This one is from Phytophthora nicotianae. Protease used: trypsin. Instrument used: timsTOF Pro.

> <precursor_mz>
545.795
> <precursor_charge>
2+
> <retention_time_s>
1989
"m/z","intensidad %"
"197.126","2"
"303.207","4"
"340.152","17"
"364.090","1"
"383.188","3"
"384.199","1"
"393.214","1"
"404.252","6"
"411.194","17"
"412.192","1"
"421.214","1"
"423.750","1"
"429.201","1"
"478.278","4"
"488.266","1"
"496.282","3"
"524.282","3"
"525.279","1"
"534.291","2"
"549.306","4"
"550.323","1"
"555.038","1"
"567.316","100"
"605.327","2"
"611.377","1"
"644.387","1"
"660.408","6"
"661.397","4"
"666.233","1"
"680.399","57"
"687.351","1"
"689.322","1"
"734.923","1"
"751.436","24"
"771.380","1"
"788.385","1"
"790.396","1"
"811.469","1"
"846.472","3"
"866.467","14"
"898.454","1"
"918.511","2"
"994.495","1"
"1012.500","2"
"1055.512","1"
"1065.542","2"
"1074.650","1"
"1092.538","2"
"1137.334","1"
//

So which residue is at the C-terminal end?
That is lysine (K).

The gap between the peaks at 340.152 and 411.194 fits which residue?
Subtraction gives 71.042, which matches the residue mass of alanine (A) (71.037).

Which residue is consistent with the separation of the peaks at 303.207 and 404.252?
Gap of 101.045 observed, consistent with residue mass 101.048 for threonine (T).

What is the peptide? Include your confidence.
(-17.03)-QLDAIYTGVK, 99%

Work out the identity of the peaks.
197.13 -> a2, 303.21 -> y3, 340.15 -> b3, 404.25 -> y4, 411.19 -> b4, 549.31 -> y5-H2O, 567.32 -> y5, 680.40 -> y6, 751.44 -> y7, 788.39 -> b7, 866.47 -> y8

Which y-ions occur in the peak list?
y3, y4, y5, y6, y7 and y8.